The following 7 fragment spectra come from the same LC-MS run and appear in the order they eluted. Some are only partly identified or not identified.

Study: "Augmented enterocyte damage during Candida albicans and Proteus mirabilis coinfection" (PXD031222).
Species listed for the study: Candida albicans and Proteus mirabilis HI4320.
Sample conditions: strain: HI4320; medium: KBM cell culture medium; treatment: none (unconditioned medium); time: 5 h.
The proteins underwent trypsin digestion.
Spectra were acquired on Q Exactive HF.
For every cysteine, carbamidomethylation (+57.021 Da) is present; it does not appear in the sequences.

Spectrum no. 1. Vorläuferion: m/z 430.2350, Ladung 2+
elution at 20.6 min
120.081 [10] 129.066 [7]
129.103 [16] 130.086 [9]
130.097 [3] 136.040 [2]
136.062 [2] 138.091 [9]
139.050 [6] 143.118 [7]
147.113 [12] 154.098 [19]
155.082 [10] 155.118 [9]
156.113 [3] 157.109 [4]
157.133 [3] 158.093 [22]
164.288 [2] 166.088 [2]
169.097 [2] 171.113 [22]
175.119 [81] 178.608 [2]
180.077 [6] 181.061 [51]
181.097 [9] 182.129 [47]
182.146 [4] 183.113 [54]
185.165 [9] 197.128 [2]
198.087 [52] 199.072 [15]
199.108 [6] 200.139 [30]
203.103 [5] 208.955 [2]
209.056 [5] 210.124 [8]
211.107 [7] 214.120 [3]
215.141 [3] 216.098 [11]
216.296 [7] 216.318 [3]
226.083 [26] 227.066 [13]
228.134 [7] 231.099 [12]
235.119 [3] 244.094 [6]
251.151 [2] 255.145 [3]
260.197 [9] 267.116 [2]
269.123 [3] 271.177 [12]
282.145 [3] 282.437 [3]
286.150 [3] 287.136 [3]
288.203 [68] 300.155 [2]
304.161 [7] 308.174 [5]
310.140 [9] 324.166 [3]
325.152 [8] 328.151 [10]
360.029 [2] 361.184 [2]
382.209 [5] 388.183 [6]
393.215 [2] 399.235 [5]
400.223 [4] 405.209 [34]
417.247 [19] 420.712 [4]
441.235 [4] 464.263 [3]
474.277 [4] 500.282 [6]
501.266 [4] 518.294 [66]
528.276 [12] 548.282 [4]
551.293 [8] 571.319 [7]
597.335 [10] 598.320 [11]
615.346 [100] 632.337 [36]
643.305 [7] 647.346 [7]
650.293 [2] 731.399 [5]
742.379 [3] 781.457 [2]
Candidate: QVNITER [confident]
Bonds covered: 6 of 6; Organism: Proteus mirabilis
Assigned peaks: 157.11 -> y1-H2O+; 158.09 -> y1-NH3+; 175.12 -> y1+; 200.14 -> a2+; 210.12 -> b2-H2O+; 211.11 -> b2-NH3+; 228.13 -> b2+; 286.15 -> y2-H2O+; 287.14 -> y2-NH3+; 304.16 -> y2+; 324.17 -> b3-H2O+; 325.15 -> b3-NH3+; 388.18 -> y3-NH3+; 405.21 -> y3+; 500.28 -> y4-H2O+; 501.27 -> y4-NH3+; 518.29 -> y4+; 632.34 -> y5+; 731.40 -> y6+

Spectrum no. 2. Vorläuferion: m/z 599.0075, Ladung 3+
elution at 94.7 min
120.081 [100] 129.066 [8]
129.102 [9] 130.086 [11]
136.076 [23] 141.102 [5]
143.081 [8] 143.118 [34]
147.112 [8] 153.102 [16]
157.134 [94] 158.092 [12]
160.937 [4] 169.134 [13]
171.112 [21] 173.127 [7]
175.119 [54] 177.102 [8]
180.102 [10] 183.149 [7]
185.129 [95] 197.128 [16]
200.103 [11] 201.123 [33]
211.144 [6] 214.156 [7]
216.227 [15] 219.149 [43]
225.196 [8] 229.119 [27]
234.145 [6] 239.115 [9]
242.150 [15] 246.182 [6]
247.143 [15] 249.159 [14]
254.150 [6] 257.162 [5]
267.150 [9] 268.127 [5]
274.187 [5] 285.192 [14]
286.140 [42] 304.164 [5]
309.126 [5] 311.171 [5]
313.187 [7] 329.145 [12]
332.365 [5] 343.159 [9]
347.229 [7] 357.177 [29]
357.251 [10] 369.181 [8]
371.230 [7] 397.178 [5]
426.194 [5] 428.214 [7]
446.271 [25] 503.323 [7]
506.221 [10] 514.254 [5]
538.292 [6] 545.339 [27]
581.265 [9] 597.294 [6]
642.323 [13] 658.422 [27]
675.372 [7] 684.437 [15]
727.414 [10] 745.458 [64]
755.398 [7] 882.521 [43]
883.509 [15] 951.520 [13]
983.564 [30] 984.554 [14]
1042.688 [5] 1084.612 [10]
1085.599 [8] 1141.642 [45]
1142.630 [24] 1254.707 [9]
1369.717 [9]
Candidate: LAAGIDLGTTHSLVATVR [confident]
Bonds covered: 13 of 17; Organism: Proteus mirabilis
Assigned peaks: 157.13 -> a2+; 158.09 -> y1-NH3+; 175.12 -> y1+; 185.13 -> b2+; 200.10 -> int AAG; 242.15 -> int AGI; 257.16 -> y2-NH3+; 274.19 -> y2+; 285.19 -> a4+; 286.14 -> int GID; 313.19 -> b4+; 357.18 -> int AGID; 371.23 -> int SLVA; 446.27 -> y4+; 545.34 -> y5+; 658.42 -> y6+; 675.37 -> b14++; 745.46 -> y7+; 882.52 -> y8+; 983.56 -> y9+; 1084.61 -> y10+; 1141.64 -> y11+; 1254.71 -> y12+

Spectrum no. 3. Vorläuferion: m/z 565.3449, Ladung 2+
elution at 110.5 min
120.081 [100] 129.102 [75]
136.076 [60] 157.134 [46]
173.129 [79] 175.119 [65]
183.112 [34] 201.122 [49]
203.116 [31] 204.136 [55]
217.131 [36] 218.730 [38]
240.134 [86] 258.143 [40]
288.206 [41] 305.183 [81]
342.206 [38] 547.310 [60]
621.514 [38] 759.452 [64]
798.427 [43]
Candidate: LSGILVELTGK [confident]
Bonds covered: 6 of 10; Organism: Proteus mirabilis
Assigned peaks: 129.10 -> y1-H2O+; 173.13 -> a2+; 183.11 -> b2-H2O+; 201.12 -> b2+; 204.14 -> y2+; 240.13 -> b3-H2O+; 258.14 -> b3+; 305.18 -> y3+; 547.31 -> y5+; 759.45 -> y7+

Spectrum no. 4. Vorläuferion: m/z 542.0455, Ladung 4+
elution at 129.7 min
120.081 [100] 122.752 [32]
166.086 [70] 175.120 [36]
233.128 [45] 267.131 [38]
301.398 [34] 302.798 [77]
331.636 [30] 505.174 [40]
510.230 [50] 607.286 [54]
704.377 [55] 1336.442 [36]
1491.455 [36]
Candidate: LGLLEEIKPHDLTVPYGDR [possible]
Assigned peaks: 175.12 -> y1+; 510.23 -> y4+; 607.29 -> y5+

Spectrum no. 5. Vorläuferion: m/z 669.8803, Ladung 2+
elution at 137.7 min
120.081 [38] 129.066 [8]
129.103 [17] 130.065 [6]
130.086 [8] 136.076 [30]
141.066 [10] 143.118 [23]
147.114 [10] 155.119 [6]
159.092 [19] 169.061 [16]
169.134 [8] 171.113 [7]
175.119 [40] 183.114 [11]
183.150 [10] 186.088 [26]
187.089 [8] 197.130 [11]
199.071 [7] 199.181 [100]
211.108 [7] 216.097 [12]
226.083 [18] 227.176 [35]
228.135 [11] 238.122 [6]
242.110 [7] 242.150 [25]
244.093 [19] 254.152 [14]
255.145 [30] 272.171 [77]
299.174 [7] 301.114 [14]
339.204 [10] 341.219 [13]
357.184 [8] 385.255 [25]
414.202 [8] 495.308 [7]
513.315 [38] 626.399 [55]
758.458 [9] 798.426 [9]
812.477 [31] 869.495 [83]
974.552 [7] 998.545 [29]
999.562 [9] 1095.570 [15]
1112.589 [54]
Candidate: LLNEGWLQIPR [confident]
Bonds covered: 9 of 10; Organism: Proteus mirabilis
Assigned peaks: 159.09 -> W immonium; 175.12 -> y1+; 199.18 -> a2+; 216.10 -> int NE-CO; 226.08 -> int NE-H2O; 227.18 -> b2+; 228.14 -> int LN; 242.15 -> int LQ; 244.09 -> int NE; 255.15 -> y2-NH3+; 272.17 -> y2+; 301.11 -> int NEG; 339.20 -> int QIP; 341.22 -> b3+; 385.26 -> y3+; 414.20 -> int LNEG; 495.31 -> y4-H2O+; 513.32 -> y4+; 626.40 -> y5+; 812.48 -> y6+; 869.50 -> y7+; 998.55 -> y8+; 1095.57 -> y9-NH3+; 1112.59 -> y9+

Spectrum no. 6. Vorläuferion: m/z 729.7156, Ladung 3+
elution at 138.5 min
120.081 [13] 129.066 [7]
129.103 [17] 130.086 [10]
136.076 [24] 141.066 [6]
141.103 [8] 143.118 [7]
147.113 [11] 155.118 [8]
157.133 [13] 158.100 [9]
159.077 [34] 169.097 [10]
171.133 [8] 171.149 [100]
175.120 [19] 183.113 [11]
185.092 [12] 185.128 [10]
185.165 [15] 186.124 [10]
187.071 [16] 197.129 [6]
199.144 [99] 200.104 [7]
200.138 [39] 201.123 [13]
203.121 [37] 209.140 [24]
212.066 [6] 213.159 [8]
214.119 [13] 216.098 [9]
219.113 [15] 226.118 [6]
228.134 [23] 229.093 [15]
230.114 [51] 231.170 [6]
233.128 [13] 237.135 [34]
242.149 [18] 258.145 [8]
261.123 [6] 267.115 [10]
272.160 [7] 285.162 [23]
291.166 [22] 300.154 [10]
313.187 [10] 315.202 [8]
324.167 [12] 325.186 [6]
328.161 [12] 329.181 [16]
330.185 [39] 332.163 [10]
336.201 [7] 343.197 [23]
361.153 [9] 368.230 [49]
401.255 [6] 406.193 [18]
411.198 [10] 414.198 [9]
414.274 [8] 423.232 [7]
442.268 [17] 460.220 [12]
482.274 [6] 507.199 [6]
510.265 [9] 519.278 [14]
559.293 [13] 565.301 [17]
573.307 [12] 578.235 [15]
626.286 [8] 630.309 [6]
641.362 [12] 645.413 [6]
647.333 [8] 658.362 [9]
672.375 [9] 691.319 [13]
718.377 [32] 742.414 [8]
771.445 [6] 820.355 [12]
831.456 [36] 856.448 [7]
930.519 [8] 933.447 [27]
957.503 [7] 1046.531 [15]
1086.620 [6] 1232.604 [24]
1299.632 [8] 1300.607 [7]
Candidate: VVMVTGALVDSGTTNTSSVHVL [probable]
Bonds covered: 10 of 21; Organism: Proteus mirabilis
Assigned peaks: 171.15 -> a2+; 199.14 -> b2+; 213.16 -> y2-H2O+; 230.11 -> int TGA; 231.17 -> y2+; 242.15 -> int GAL; 258.15 -> int VTG; 324.17 -> int SVH; 329.18 -> int VTGA; 330.19 -> b3+; 332.16 -> int MVT; 336.20 -> int VHV; 343.20 -> int TGAL; 368.23 -> y3+; 411.20 -> int SSVH; 423.23 -> int SVHV; 641.36 -> y6+; 658.36 -> b7+; 742.41 -> y7+; 771.45 -> b8+; 856.45 -> y8+; 957.50 -> y9+; 1299.63 -> y13-H2O+; 1300.61 -> y13-NH3+

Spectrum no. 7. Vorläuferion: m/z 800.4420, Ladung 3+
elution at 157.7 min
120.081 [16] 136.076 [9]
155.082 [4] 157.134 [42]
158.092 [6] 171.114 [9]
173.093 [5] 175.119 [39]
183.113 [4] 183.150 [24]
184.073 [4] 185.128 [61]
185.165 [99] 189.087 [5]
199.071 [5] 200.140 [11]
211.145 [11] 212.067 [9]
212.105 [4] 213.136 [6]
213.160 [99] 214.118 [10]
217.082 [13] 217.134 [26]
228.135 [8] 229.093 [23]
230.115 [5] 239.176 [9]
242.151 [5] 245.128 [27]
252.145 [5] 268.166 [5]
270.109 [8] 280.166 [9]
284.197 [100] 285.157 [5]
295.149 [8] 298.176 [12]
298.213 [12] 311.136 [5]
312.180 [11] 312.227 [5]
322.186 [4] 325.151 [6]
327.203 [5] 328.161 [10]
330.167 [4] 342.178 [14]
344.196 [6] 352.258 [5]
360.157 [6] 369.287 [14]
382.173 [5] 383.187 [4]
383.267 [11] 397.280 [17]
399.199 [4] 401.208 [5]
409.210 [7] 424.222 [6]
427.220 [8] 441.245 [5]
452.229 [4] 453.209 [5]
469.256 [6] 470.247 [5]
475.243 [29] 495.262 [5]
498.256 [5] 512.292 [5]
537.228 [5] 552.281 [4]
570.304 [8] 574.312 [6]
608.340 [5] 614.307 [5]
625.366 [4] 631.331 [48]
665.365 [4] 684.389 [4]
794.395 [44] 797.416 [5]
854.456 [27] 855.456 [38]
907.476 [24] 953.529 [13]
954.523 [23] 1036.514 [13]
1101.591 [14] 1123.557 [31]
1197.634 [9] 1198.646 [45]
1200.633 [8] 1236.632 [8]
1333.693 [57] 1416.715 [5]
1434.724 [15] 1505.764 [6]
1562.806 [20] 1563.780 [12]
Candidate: VIALVNNLGATPLSELYGVYHR [confident]
Bonds covered: 17 of 21; Organism: Proteus mirabilis
Assigned peaks: 136.08 -> Y immonium; 155.08 -> int AT-H2O; 158.09 -> y1-NH3+; 171.11 -> int LG; 173.09 -> int AT; 175.12 -> y1+; 183.15 -> int PL-CO; 185.17 -> a2+; 189.09 -> int SE-CO; 199.07 -> int SE-H2O; 200.14 -> int NL-CO; 211.15 -> int PL; 212.11 -> int GAT-H2O; 213.16 -> b2+; 214.12 -> int VN; 217.08 -> int SE; 228.14 -> int NL; 229.09 -> int NN; 230.12 -> int GAT; 242.15 -> int LGA; 280.17 -> int PLS-H2O; 284.20 -> b3+; 285.16 -> int NLG; 295.15 -> y2-NH3+; 298.18 -> int PLS; 298.21 -> int IAL; 312.18 -> y2+; 327.20 -> int LVN; 328.16 -> int VNN; 330.17 -> int LSE; 342.18 -> int NNL; 369.29 -> a4+; 397.28 -> b4+; 399.20 -> int NNLG; 427.22 -> int PLSE; 441.25 -> int LVNN; 475.24 -> y3+; 574.31 -> y4+; 614.31 -> y5-NH3+; 631.33 -> y5+; 794.40 -> y6+; 907.48 -> y7+; 1036.51 -> y8+; 1123.56 -> y9+; 1236.63 -> y10+; 1333.69 -> y11+; 1416.72 -> y12-H2O+; 1434.72 -> y12+; 1505.76 -> y13+; 1562.81 -> y14+
Probably mixed in: IATDPFVGNLTFFR [z=2] - 185.13 -> b2+; 322.19 -> y2+; 469.26 -> y3+; 498.26 -> b5+; 570.30 -> y4+; 854.46 -> y7+; 1197.63 -> y10+